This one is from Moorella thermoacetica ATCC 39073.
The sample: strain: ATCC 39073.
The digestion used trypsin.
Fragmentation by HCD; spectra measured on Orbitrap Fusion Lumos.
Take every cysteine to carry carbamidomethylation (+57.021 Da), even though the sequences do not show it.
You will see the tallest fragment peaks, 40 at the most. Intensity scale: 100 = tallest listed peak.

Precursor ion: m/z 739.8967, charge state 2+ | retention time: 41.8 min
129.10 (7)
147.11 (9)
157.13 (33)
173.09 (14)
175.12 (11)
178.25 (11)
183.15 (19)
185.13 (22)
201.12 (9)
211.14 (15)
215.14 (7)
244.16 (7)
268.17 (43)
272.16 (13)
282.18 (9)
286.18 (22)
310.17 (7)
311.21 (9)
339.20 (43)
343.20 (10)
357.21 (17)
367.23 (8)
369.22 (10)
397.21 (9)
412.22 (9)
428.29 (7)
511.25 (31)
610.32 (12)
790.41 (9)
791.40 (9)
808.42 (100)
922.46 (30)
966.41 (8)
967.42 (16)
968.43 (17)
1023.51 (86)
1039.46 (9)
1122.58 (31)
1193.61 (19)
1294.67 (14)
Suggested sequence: ALTAVTNPTVNSYK [99%]
Formula: C65H107N17O22
Calculated mass: 1477.7777 Da
Precursor mass error: +0.8 ppm
Intensity explained: 79%
Cleavages seen: 11 of 13
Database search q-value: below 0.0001
Residues whose order the peaks leave open: A1-L2, P8-T9
Matched peaks:
m/z 808.42: y7
m/z 1023.51: y9
m/z 268.17: b3-H2O
m/z 339.20: b4-H2O
m/z 157.13: a2
m/z 511.25: y4
m/z 1122.58: y10
m/z 922.46: y8
m/z 286.18: b3
m/z 185.13: b2
m/z 1193.61: y11
m/z 357.21: b4
m/z 1294.67: y12
m/z 173.09: internal TA
m/z 272.16: internal TAV
m/z 610.32: y5
m/z 147.11: y1
m/z 791.40: y7-NH3
m/z 412.22: internal VTNP
m/z 201.12: internal VT
m/z 397.21: y3
m/z 790.41: y7-H2O
m/z 215.14: internal LT
m/z 129.10: y1-H2O
m/z 310.17: y2